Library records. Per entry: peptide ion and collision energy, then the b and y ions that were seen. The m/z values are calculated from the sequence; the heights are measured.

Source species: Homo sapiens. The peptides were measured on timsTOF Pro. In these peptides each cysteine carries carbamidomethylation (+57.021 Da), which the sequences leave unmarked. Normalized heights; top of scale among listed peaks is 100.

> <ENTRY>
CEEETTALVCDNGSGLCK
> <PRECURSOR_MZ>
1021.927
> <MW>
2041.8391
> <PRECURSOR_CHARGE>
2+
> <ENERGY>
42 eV
307.143|34 <y2>
420.228|16 <y3>
477.249|9 <y4>
564.281|35 <y5>
621.302|22 <y6>
735.345|33 <y7>
750.261|24 <b6>
850.372|42 <y8>
1010.403|100 <y9>
1109.471|69 <y10>
1222.555|17 <y11>
1293.593|15 <y12>
1394.640|17 <y13>

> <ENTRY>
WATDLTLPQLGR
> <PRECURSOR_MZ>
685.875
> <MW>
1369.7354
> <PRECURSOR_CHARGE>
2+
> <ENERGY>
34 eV
474.198|20 <b4>
570.336|100 <y5>
683.420|26 <y6>
784.468|62 <y7>
801.414|34 <b7>
897.552|54 <y8>
1012.579|49 <y9>
1113.626|11 <y10>
1184.663|16 <y11>

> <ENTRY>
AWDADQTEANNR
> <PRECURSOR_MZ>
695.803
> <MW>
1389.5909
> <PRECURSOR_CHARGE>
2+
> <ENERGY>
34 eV
289.162|74 <y2>
444.188|100 <b4>
474.242|62 <y4>
603.284|84 <y5>
704.332|38 <y6>
832.391|60 <y7>
947.418|53 <y8>
1018.455|32 <y9>
1133.482|50 <y10>

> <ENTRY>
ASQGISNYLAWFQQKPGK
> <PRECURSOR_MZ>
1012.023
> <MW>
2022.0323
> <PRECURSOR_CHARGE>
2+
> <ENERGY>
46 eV
301.187|96 <y3>
344.156|56 <b4>
544.273|89 <b6>
685.399|65 <y6>
821.379|100 <b8>
832.468|93 <y7>
934.463|60 <b9>
1018.547|47 <y8>
1089.584|62 <y9>
1191.579|33 <b11>
1202.668|79 <y10>
1479.774|10 <y12>
1566.806|39 <y13>

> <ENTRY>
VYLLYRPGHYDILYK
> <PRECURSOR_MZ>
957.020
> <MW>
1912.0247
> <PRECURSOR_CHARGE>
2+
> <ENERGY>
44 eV
310.176|97 <y2>
423.260|100 <y3>
536.344|64 <y4>
808.472|85 <b6>
1099.605|37 <b9>
1490.779|10 <b12>

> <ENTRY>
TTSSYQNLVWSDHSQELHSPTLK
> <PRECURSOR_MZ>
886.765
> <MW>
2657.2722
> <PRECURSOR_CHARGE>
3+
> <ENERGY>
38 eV
458.297|56 <y4>
638.836|6 <y11^2>
668.289|29 <b6>
682.388|37 <y6>
739.865|42 <y13^2>
782.332|6 <b7>
795.472|34 <y7>
832.905|85 <y14^2>
882.439|69 <y15^2>
895.416|17 <b8>
924.515|34 <y8>
938.981|100 <y16^2>
996.003|68 <y17^2>
1060.032|31 <y18^2>
1139.605|24 <y10>
1141.564|51 <y19^2>
1149.525|79 <b20^2>
1180.563|33 <b10>
1185.080|65 <y20^2>
1228.596|38 <y21^2>